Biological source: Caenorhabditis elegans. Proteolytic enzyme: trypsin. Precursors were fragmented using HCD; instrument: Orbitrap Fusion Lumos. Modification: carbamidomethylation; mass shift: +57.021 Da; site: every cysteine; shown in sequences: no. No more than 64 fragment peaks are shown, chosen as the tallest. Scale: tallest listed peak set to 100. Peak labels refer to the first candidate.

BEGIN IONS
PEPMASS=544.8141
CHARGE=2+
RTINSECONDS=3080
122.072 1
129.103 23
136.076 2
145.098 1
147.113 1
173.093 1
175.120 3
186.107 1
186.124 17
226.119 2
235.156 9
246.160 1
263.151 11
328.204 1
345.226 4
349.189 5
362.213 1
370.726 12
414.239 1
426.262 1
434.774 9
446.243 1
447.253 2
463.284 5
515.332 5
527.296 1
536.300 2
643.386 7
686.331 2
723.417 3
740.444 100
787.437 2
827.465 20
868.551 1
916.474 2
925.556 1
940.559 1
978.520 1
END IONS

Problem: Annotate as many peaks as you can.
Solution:
| m/z | ion |
|---|---|
| 175.120 | y1 |
| 246.160 | y2 |
| 345.226 | y3 |
| 515.332 | y5 |
| 643.386 | y6 |
| 740.444 | y7 |
| 370.726 | y7 2+ |
| 434.774 | y8 2+ |
| 925.556 | y9 |
| 463.284 | y9 2+ |
| 349.189 | b3 |
| 446.243 | b4 |
| 723.417 | y7-NH3 |
| 362.213 | y7-NH3 2+ |
| 426.262 | y8-NH3 2+ |
| 536.300 | precursor-NH3 2+ |
| 186.124 | internal GK |
| 226.119 | internal PQ |
| 136.076 | Y immonium |

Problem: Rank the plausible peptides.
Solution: YGKPQGLVAR
Confidence: 99%

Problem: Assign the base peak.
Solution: For m/z 740.444, the assignment is y7: the last 7 residues (PQGLVAR), charge 1+.